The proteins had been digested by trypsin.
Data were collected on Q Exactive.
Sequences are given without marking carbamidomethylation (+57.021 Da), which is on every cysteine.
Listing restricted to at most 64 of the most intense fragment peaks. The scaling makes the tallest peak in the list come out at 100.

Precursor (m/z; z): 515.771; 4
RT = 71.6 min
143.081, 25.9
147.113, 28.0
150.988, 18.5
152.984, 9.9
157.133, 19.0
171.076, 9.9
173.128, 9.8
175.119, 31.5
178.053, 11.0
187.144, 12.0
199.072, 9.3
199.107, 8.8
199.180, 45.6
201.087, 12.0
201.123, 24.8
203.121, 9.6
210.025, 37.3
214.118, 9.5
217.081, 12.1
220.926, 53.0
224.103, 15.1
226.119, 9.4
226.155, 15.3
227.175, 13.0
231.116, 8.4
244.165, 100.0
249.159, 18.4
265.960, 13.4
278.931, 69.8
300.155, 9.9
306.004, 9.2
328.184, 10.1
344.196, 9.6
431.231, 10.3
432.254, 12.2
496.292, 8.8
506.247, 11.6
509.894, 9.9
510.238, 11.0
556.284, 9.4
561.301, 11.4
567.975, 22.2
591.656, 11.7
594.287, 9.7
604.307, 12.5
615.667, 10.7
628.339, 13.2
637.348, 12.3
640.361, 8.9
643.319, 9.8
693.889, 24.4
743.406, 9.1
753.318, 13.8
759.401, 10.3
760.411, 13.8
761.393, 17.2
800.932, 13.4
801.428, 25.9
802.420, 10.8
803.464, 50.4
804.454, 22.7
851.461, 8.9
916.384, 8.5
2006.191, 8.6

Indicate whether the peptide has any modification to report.
Nope.

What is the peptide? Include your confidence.
ESAATDVLQKKQEAESAVR 0.99

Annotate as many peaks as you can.
175.119 is y1 | 432.254 is y4 | 561.301 is y5 | 637.348 is y11++ | 693.889 is y12++ | 800.932 is y14++ | 851.461 is y15++ | 567.975 is y15+++ | 591.656 is y16+++ | 217.081 is b2 | 628.339 is y11-H2O++ | 199.072 is b2-H2O

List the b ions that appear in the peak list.
b2.

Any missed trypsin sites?
Cleavage did not occur after K10 and K11; the total is 2.